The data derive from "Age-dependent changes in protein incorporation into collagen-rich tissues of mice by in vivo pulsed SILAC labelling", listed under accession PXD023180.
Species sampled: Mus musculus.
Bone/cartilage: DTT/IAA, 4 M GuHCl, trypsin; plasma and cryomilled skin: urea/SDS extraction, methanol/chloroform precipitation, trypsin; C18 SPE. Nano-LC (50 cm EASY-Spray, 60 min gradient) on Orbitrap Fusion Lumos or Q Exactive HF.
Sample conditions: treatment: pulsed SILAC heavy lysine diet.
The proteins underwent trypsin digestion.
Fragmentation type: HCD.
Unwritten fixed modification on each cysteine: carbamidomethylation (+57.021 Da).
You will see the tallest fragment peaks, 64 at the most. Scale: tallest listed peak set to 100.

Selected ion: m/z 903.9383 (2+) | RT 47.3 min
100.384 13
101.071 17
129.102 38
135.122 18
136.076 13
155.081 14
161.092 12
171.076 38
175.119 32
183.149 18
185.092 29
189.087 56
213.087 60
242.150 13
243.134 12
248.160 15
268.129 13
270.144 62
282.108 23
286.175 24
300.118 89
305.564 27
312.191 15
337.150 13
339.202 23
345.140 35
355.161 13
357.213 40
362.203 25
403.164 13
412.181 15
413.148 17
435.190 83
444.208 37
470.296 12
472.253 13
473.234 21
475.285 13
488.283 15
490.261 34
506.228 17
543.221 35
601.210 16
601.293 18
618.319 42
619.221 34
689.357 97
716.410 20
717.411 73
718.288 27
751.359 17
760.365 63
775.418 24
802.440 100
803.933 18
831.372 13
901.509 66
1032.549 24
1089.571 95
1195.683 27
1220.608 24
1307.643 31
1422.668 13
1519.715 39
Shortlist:
#1 TSVPDSMGMVLAQQNTK | 99%
Theoretical neutral mass: 1805.8652 Da; Cleavages seen: 14 of 16; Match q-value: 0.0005; Precursor neutral mass: 1805.862 Da; Order not fixed by the main ion series: T1-S2, T16-K17
Peak identities:
imm. Q 101.071
y1-H2O 129.102
a2 161.092
b2-H2O 171.076
int PD-CO 185.092
b2 189.087
int PD 213.087
y2 248.160
b3-H2O 270.144
int PDS-H2O 282.108
int PDS 300.118
y3 362.203
y4-H2O 472.253
y4-NH3 473.234
y4 490.261
y5-NH3 601.293
y5 618.319
int PDSMGM 619.221
y6 689.357
y14-H2O++ 751.359
y14++ 760.365
y7 802.440
y8 901.509
y9 1032.549
y10 1089.571
y11 1220.608
y12 1307.643
y13 1422.668
y14 1519.715